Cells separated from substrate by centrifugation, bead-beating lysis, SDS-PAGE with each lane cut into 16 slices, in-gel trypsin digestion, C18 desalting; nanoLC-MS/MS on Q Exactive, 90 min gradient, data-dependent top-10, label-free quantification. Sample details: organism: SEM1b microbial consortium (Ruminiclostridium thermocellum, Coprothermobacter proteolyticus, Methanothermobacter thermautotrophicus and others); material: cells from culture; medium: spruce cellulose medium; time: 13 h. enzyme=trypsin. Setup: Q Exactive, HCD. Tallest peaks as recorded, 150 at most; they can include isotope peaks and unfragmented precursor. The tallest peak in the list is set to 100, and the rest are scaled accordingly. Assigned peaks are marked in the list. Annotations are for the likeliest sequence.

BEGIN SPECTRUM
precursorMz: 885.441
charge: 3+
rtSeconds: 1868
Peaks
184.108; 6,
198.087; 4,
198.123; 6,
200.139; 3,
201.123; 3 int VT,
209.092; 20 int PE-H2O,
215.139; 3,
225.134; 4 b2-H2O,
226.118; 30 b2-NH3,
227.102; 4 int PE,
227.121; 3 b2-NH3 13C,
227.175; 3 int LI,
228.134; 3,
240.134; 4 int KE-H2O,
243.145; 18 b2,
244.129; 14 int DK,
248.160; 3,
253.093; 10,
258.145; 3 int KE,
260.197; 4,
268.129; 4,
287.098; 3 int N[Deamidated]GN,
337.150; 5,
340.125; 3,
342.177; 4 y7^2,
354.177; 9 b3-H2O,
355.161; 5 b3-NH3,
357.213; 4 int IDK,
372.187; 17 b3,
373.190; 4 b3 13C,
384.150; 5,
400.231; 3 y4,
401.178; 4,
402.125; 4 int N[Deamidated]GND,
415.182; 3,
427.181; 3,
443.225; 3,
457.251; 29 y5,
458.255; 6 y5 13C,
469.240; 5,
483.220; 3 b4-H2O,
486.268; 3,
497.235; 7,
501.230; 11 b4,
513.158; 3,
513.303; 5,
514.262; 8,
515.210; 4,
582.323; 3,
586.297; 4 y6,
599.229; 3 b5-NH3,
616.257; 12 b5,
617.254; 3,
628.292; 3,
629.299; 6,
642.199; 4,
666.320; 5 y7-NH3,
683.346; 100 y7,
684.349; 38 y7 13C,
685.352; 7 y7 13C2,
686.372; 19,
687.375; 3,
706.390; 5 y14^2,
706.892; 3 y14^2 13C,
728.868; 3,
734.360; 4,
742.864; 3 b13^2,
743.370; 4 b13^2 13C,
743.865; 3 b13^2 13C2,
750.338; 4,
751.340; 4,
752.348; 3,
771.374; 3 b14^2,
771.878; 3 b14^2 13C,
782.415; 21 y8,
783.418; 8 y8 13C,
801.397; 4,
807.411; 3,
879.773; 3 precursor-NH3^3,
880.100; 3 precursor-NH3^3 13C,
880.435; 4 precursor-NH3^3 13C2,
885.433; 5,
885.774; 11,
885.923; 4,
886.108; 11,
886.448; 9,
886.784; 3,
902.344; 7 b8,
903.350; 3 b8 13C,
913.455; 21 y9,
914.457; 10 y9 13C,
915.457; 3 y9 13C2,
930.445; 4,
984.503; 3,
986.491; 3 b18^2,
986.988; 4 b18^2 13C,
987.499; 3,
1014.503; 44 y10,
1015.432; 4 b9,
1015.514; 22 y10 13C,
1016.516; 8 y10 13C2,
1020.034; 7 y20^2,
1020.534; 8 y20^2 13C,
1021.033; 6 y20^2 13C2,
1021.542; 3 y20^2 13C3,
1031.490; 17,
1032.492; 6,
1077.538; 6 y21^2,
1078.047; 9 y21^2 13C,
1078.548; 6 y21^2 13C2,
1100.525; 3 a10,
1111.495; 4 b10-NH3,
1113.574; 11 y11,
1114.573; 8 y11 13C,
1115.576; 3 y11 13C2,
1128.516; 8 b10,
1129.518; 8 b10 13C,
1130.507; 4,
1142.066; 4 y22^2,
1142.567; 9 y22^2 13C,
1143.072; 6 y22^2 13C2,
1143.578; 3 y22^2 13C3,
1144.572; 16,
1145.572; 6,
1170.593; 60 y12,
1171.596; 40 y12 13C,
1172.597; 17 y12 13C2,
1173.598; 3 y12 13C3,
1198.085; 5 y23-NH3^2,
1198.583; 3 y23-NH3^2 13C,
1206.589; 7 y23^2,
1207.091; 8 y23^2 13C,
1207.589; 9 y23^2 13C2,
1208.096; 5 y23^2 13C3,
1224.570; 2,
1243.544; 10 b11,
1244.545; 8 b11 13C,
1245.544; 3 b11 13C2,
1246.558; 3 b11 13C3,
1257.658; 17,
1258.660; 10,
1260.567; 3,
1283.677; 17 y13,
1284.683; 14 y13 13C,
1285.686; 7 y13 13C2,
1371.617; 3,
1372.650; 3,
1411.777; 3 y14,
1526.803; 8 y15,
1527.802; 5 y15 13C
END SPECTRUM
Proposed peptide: NKEEN[Deamidated]GNDLIDKIGVTMVPEGPAGR [confident]
Chemical formula: C111H184N32O41S
Calculated monoisotopic mass: 2653.3017 Da
Share of listed intensity explained: 75%
Bond coverage: 18 of 24
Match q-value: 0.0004
Protein: Extracellular solute-binding protein family 1 (Cthe_1020, A3DE73)
Location: 304-328
Organism: Acetivibrio thermocellus
Precursor neutral mass: 2653.301 Da
Stretches of unproven order: N1-K2, G6-D8, P22-R25